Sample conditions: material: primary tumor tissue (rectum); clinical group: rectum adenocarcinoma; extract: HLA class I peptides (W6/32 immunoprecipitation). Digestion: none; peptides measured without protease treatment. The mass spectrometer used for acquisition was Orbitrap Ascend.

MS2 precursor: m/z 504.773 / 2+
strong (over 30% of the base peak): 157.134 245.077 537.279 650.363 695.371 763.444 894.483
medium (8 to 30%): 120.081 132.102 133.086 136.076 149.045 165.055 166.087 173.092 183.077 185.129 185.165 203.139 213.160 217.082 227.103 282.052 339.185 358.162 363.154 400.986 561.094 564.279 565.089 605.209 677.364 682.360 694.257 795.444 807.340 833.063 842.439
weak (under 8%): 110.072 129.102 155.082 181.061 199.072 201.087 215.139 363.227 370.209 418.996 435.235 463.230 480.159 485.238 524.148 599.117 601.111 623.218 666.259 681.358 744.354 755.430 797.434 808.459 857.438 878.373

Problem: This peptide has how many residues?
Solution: It has 9 residues.

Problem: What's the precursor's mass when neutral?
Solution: Multiplying (m/z − 1.00728) by 2 gives a neutral mass of 1007.531 Da.

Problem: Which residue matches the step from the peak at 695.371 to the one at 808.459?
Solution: The gap amounts to 113.088; the matching residue is leucine or isoleucine (L/I) at residue mass 113.084.

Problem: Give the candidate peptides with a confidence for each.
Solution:
1. EALPLDHTL	high

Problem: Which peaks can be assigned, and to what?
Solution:
mz,ion
110.072,immonium H
132.102,y1
173.092,a2
183.077,b2-H2O
201.087,b2
215.139,y2-H2O
339.185,y6-H2O++
370.209,y3
463.230,internal PLDH
485.238,y4
564.279,internal PLDHT
677.364,y6-H2O
695.371,y6
808.459,y7

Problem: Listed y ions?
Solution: y1, y3, y4, y6 and y7.